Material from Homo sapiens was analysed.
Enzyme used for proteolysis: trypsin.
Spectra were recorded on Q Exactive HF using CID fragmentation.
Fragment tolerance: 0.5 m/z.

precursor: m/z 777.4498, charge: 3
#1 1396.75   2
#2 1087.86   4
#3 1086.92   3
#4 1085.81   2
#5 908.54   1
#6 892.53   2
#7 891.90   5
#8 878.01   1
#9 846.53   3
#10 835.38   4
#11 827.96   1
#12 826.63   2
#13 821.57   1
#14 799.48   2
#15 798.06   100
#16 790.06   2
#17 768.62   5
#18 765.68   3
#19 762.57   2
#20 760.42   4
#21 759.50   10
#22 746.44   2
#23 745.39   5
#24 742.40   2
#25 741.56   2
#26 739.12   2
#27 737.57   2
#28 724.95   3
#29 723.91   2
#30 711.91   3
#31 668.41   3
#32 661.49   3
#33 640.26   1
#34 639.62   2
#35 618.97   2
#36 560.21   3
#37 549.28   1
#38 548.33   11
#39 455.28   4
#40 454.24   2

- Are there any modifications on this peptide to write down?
  Affirmative: a TMTpro tag on the N-terminus, a TMTpro tag on K1, carbamidomethylation on C9 and a TMTpro tag on K12.

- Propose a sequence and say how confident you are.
  [+304.2071]-K[+304.2071]QQNEVSSC[+57.0215]IPK[+304.2071]
Match confidence: confident, 99%

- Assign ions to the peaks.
  y2 548.33, y3 661.49, b5^2 618.97, b6^2 668.41, b7^2 711.91, b9^2 835.38, b10^2 891.90, y2+i 549.28

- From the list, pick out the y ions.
  y2 and y3.